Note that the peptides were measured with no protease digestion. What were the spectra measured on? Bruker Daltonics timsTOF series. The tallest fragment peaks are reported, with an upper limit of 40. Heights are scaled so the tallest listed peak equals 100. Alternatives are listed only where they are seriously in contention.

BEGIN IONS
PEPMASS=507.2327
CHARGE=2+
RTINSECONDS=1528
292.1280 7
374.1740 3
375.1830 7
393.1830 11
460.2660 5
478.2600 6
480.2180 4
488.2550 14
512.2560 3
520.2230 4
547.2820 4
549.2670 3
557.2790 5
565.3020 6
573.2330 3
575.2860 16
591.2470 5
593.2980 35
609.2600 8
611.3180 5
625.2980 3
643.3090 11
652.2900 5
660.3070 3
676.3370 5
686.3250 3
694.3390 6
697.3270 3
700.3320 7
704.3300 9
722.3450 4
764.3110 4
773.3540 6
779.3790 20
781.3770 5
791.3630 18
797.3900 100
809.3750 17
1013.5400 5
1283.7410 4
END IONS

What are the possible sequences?
DTPGHTLSW, confident

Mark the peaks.
y7 = 797.39 | internal-PGHTLS = 593.30 | y7-H2O = 779.38 | b8-H2O = 791.36 | b8 = 809.38 | y4-H2O = 488.26 | internal-TPGH = 393.18 | b7-H2O = 704.33 | b6 = 609.26 | y2 = 292.13 | y6 = 700.33 | a7 = 694.34 | a8 = 781.38 | b6-H2O = 591.25 | b7 = 722.35

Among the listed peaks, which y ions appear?
y2, y6 and y7.

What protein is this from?
Beta-hexosaminidase subunit alpha (HEXA, P06865), residues 258 to 266 (shared; other genes: 1).

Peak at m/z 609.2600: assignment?
m/z 609.2600 corresponds to b6, i.e. the first 6 residues (DTPGHT), charge 1+.

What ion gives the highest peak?
m/z 797.3900 is y7: the last 7 residues (PGHTLSW), charge 1+.